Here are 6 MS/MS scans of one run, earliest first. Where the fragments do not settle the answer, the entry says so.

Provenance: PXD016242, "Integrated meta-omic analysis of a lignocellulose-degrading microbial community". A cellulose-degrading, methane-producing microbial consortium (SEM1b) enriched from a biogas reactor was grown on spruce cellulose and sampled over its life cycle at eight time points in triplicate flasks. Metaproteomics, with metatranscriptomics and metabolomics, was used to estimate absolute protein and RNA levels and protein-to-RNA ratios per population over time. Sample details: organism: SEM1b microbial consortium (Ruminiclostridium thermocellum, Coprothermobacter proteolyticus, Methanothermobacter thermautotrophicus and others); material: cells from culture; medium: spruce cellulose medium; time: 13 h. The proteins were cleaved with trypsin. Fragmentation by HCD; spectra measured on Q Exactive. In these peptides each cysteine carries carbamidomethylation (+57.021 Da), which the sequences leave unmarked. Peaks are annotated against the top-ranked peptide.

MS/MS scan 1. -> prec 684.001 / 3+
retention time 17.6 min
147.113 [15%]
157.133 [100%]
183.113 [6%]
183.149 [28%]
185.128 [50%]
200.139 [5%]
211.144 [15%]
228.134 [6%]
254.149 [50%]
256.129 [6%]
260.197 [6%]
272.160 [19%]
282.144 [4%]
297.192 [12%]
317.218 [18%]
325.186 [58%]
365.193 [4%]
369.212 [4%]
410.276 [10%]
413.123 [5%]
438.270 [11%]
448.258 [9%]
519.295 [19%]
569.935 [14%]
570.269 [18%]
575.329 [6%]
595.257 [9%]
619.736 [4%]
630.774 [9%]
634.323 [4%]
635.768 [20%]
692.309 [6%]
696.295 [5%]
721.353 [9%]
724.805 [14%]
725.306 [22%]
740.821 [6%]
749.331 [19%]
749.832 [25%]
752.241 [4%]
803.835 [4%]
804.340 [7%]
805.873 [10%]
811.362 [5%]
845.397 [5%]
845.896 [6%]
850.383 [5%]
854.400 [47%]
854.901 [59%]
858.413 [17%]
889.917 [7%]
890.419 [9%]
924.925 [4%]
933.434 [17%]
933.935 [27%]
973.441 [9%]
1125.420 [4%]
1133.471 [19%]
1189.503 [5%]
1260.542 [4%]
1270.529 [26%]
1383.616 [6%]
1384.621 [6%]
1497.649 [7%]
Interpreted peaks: none
Call: unidentified

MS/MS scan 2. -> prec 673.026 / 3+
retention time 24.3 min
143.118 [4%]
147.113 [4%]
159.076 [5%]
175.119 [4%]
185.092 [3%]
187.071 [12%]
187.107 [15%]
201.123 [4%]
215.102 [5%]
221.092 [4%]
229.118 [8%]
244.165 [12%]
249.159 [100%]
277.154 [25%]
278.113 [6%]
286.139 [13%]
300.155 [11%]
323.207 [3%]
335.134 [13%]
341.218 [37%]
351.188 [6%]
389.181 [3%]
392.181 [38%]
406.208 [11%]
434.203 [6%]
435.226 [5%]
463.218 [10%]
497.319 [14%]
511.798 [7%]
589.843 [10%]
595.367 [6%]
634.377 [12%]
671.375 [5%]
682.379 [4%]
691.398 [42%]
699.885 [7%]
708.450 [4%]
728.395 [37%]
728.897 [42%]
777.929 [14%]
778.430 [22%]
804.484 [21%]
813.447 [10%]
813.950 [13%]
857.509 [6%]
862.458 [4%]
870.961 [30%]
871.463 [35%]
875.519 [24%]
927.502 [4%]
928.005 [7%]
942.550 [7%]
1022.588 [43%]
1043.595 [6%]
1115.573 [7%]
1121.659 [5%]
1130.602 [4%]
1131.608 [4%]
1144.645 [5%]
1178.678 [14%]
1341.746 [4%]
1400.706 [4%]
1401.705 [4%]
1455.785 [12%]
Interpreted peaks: none
Call: no peptide assigned

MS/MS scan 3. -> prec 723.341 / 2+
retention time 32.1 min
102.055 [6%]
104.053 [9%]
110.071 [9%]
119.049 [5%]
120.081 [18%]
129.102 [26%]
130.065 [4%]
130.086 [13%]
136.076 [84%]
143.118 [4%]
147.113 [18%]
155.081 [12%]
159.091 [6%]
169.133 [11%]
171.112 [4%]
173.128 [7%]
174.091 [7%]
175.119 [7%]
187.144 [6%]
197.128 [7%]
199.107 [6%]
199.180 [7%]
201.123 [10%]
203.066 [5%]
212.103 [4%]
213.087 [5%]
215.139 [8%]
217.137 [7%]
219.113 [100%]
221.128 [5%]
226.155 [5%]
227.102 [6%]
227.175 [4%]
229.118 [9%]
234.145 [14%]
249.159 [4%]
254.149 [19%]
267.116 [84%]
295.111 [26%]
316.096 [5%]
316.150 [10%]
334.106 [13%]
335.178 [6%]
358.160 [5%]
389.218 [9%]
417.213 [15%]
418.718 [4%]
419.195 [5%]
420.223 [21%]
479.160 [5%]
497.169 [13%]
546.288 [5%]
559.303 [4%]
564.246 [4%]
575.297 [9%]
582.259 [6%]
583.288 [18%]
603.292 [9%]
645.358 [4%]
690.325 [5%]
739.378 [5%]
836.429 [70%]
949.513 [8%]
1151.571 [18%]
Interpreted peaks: 136.08 [imm(Y)]; 267.12 [a2]; 836.43 [y7]; 129.10 [y1-18]; 295.11 [b2]; 420.22 [y3]; 254.15 [internal PGV]; 147.11 [y1]; 1151.57 [y10]; 583.29 [y4]; 417.21 [internal PGVY]; 234.15 [y2]; 334.11 [internal MSD]; 497.17 [b4]; 130.09 [y1-17]; 155.08 [internal PG]; 201.12 [internal DI-28]; 316.15 [internal SDI]; 603.29 [internal PGVYW]; 104.05 [imm(M)]; 229.12 [internal DI]; 949.51 [y8]; 159.09 [imm(W)]; 203.07 [internal SD]; 739.38 [y6]; 479.16 [b4-18]; 690.33 [internal PGVYWS]; 316.10 [internal MSD-18]; 418.72 [y7^2+]
Call: YMSDIPGVYWSK, firm
Mods: none
Molecular formula: C68H96N14O19S
Protein's organism: Coprothermobacter proteolyticus
Order taken from the database: Y1-M2, S3-D4, G7-V8

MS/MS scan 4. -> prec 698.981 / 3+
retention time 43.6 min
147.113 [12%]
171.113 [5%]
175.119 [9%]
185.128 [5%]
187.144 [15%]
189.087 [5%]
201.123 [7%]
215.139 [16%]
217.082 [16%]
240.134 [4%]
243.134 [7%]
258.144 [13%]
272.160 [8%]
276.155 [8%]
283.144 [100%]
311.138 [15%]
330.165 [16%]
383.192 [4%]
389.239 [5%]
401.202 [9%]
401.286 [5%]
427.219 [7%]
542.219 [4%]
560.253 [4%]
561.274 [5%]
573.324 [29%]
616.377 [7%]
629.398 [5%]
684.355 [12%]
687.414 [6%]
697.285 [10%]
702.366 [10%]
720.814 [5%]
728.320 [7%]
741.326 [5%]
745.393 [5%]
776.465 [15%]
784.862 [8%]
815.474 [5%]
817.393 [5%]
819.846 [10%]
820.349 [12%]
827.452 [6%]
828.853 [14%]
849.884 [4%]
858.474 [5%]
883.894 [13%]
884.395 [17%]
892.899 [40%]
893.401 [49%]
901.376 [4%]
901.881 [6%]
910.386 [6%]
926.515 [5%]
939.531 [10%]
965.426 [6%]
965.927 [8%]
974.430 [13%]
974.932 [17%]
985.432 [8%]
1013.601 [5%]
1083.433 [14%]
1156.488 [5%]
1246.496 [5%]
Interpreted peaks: 283.14 [a2]; 893.40 [y16^2+ 13C]; 892.90 [y16^2+]; 573.32 [y5]; 884.40 [y16-18^2+ 13C]; 974.93 [y17^2+ 13C]; 217.08 [internal SE]; 330.17 [internal SEL]; 215.14 [internal EL-28]; 311.14 [b2]; 883.89 [y16-18^2+]; 258.14 [y2-18]; 974.43 [y17^2+]; 147.11 [y1]; 684.36 [y6-18]; 702.37 [y6]; 401.20 [internal SELA]; 965.93 [y17-18^2+ 13C]; 784.86 [y14^2+]; 276.16 [y2]; 243.13 [internal EL]; 427.22 [internal EPSL]; 201.12 [internal SL]; 728.32 [y13^2+]; 965.43 [y17-18^2+]; 171.11 [internal AV]; 185.13 [internal LA]; 189.09 [internal SE-28]; 817.39 [y7]; 389.24 [y3]
Call: FYSELAVEGLMDEPSLEK + a calcium ion in place of two protons (+37.947 Da) (site open), good
Protein's organism: Acetivibrio thermocellus

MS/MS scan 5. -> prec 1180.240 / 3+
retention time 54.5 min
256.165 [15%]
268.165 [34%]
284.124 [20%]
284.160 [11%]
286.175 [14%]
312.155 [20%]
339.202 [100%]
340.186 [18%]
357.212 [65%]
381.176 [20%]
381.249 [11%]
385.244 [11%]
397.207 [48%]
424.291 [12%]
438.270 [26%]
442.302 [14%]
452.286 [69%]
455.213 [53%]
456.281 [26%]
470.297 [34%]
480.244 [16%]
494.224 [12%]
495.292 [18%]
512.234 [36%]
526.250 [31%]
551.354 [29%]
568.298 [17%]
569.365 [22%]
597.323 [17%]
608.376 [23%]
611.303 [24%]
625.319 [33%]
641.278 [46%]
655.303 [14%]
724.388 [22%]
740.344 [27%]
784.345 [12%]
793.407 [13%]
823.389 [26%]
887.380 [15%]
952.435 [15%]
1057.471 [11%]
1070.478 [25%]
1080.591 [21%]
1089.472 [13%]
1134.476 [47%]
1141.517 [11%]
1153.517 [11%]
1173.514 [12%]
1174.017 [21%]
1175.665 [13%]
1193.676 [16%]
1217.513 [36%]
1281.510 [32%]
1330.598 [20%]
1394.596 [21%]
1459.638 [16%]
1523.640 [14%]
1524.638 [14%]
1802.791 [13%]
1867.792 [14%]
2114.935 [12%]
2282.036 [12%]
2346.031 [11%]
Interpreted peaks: none
Call: unassigned

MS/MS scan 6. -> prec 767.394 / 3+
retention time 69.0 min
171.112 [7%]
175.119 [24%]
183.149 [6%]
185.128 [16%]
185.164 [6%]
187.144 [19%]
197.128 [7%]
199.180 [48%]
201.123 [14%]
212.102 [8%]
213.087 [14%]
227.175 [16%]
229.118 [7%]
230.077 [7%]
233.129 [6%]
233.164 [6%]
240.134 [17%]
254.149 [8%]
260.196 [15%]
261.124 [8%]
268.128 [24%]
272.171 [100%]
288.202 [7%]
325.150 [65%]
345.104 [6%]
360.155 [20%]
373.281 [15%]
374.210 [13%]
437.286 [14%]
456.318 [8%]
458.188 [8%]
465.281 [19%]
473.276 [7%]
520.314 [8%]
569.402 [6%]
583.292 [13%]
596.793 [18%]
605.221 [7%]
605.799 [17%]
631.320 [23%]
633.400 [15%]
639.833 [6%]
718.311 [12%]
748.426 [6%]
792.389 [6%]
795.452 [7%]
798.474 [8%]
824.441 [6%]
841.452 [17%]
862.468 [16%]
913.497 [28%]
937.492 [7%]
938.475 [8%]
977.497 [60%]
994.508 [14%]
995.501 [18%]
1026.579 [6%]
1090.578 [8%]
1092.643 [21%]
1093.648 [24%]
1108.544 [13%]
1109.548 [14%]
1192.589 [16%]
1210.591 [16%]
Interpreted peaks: 977.50 [y8]; 199.18 [a2]; 913.50 [y8-64]; 187.14 [y3^2+]; 465.28 [b4]; 995.50 [b9]; 596.79 [b11-18^2+]; 605.80 [b11^2+]; 227.18 [b2]; 1192.59 [b11-18]; 862.47 [y7]; 1210.59 [b11]; 633.40 [y5]; 373.28 [y3]; 260.20 [y2]; 1109.55 [b10]; 437.29 [a4]; 374.21 [internal IM[Oxidation]L]; 520.31 [y4]; 456.32 [y4-64]; 938.48 [b8]; 1090.58 [y9]; 458.19 [internal LDND]; 798.47 [y7-64]; 748.43 [y6]; 345.10 [internal DND]; 569.40 [y5-64]; 1026.58 [y9-64]
Call: IITHPNFN[Deamidated]GNTLDNDIM[Oxidation]LIK, tentative; or IITHPN[Deamidated]FNGNTLDNDIM[Oxidation]LIK, speculative; or IITHPNFNGN[Deamidated]TLDNDIM[Oxidation]LIK, speculative
Localization is not certain.
Protein's organism: Sus scrofa